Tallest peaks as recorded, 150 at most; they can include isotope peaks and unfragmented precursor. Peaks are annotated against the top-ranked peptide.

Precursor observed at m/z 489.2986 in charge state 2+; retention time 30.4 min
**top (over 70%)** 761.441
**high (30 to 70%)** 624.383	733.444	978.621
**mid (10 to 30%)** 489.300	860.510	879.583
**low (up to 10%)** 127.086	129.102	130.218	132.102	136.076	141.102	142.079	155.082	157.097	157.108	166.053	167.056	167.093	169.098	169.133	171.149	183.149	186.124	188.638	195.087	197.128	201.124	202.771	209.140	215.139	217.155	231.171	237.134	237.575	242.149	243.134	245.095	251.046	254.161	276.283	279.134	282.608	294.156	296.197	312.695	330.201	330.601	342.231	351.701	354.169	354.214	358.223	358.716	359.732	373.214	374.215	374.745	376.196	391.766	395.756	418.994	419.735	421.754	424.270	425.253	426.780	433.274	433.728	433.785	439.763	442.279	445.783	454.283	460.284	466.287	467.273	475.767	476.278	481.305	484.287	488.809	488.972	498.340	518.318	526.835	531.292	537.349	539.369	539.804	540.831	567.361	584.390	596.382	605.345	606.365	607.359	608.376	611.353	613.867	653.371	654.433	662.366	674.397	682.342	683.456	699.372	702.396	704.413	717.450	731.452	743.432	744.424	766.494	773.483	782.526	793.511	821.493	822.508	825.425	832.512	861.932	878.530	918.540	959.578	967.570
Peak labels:
* 167.093 = internal-GH-CO
* 195.087 = internal-GH
* 201.124 = internal-IS
* 217.155 = y(2)
* 237.134 = b(2)-NH3
* 254.161 = b(2)
* 294.156 = internal-GHV
* 312.695 = b(6)²⁺
* 354.214 = y(3)
* 421.754 = b(8)-H2O²⁺
* 489.300 = parent²⁺
* 539.369 = a(5)
* 567.361 = b(5)
* 605.345 = internal-PISLGH
* 607.359 = b(6)-NH3
* 611.353 = y(6)
* 624.383 = b(6)
* 733.444 = a(7)
* 743.432 = b(7)-H2O
* 761.441 = b(7)
* 821.493 = y(8)
* 832.512 = a(8)
* 860.510 = b(8)
Best match: RPISLGHVV
Assignment confidence: near certain
Molecular formula: C44H76N14O11
Calculated mass: 976.5818 Da
Matched intensity: 59%
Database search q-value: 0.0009
From protein: ATPase family gene 2 protein homolog B (AFG2B, Q9BVQ7)
Protein positions: 142-150
Observed mass: 976.583 Da

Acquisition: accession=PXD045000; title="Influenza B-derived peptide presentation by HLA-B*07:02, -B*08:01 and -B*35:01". Source organism: Homo sapiens. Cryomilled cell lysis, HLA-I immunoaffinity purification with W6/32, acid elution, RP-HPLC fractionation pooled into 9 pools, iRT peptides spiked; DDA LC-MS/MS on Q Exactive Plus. Sample details: strain: C1R.B*07:02; material: B-lymphoblastoid cells; genotype: transfected with HLA-B*07:02; treatment: uninfected; extract: HLA class I peptides immunopurified with W6/32 antibody; fraction: pool 6. The experiment did not involve protease digestion of the sample.